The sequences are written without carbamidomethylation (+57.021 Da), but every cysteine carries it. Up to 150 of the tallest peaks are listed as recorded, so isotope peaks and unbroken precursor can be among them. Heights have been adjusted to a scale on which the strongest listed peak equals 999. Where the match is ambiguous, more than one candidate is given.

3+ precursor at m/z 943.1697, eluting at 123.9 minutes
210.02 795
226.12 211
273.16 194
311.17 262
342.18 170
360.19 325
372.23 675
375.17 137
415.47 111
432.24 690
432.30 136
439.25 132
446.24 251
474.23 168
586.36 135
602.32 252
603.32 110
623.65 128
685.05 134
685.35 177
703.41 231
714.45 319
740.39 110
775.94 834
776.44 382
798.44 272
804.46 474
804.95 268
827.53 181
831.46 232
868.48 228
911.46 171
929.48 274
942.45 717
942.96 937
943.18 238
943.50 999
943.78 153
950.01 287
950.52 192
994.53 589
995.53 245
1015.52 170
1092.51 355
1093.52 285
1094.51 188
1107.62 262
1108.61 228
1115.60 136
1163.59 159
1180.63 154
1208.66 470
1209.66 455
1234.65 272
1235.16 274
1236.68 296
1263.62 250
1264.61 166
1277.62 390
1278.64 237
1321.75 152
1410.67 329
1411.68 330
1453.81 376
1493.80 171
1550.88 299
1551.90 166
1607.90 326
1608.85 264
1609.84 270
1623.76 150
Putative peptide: GSKSPDLLMYQGPPDTAEIIKTLPQK (confidence 99%)
Modifications: none
Calculated monoisotopic mass: 2826.4837 Da
Mass error: +1.3 ppm
From protein: Alpha-ketoglutarate dehydrogenase component 4 (KGD4, P82909)
Residues: 58-83
Measured neutral mass: 2826.487 Da
Identified fragments: 775.94 (y14^2+), 372.23 (y3), 804.46 (y15^2+), 1277.62 (b12), 776.44 (y14^2+ isotope), 1453.81 (y13), 1607.90 (y15), 360.19 (b4), 714.45 (y6), 1550.88 (y14), 950.01 (y17^2+), 929.48 (b9), 1235.16 (y22^2+ isotope), 1234.65 (y22^2+), 798.44 (b8), 804.95 (y15^2+ isotope), 868.48 (y16^2+), 226.12 (internal PQ), 273.16 (b3), 827.53 (y7), 685.35 (b7), 911.46 (b9-H2O), 1015.52 (y18^2+), 342.18 (b4-H2O), 1163.59 (b22-NH3^2+), 586.36 (y5), 439.25 (internal PDLL)

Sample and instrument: Organisms in this study: Homo sapiens and Mus musculus. Enzymatic digestion was performed using trypsin. Source instrument: Q Exactive.